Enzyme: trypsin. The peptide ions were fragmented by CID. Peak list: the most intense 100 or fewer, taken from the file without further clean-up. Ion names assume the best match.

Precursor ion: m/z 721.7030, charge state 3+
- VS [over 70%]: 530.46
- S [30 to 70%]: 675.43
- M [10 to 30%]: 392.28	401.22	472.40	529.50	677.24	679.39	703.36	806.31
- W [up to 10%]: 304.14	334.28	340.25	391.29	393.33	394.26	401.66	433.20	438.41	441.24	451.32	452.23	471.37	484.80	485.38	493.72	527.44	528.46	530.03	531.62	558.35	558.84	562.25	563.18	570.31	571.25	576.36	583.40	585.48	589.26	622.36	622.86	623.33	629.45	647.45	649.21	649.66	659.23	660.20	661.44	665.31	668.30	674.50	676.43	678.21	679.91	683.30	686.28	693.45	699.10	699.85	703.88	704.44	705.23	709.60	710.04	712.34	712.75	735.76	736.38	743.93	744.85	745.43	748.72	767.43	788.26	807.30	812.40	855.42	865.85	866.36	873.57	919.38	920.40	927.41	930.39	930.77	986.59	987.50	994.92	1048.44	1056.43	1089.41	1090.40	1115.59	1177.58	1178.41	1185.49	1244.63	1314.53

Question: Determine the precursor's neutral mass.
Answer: First m/z − 1.00728, then × 3: 2162.087 Da.

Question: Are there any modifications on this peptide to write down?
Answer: Yes, the peptide has a TMTpro tag on the N-terminus.

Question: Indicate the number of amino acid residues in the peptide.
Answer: Peptide length = 16 residues.

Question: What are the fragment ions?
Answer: {"433.20": "y3", "562.25": "y4", "806.31": "y6", "919.38": "y7", "1048.44": "y8", "589.26": "y9(2+)", "744.85": "y12(2+)", "576.36": "b3", "675.43": "b4", "873.57": "b6", "986.59": "b7", "659.23": "y5-18", "558.35": "b3-18", "676.43": "b4 isotope", "807.30": "y6 isotope"}

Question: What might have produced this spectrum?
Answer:
- [TMTpro]-SLAVPTIEELEDEEER: 0.99

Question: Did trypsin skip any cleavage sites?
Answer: No site was missed.

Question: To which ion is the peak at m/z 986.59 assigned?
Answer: At m/z 986.59 the ion is b7, which denotes the first 7 residues (SLAVPTI), charge 1+.

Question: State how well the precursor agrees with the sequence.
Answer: By calculation the m/z is 721.7044, which means an error of -2.0 ppm.